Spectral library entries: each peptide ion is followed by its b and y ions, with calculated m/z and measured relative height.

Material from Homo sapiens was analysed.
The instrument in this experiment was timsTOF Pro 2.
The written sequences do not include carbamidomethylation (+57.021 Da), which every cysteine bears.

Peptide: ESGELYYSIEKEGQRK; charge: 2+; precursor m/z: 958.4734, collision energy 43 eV
403.146	63	b4
516.230	96	b5
874.474	62	y7
1042.473	53	b9
1074.590	100	y9
1237.654	37	y10
1400.717	44	y11

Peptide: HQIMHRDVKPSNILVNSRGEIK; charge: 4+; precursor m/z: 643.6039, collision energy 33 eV
260.197	57	y2
266.125	49	b2
379.209	57	b3
402.208	56	b6++
402.222	53	y7++
451.756	37	y8++
508.298	45	y9++
509.256	22	b8++
573.303	100	b9++
621.830	53	b10++
621.862	29	y11++
665.378	43	y12++
713.904	50	y13++
722.367	43	b12++
778.909	63	b13++
803.437	65	y7
827.486	36	y15++
835.451	51	b14++
884.999	51	y16++
902.505	41	y8
918.436	10	b7
1015.589	53	y9
1017.505	5	b8
1145.600	40	b9
1329.684	37	b11

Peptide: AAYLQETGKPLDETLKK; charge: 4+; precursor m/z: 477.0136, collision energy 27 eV
245.173	49	y4++
275.208	26	y2
309.695	38	y5++
367.208	31	y6++
388.292	34	y3
472.277	25	y8++
489.340	25	y4
530.277	26	b10++
536.324	34	y9++
564.835	27	y10++
615.359	39	y11++
618.382	30	y5
644.333	32	b12++
676.330	14	b6
679.880	100	y12++
708.854	26	b13++
733.409	23	y6
743.909	55	y13++
777.378	33	b7
800.451	27	y14++
846.493	9	y7
881.983	24	y15++
943.546	45	y8
1128.662	15	y10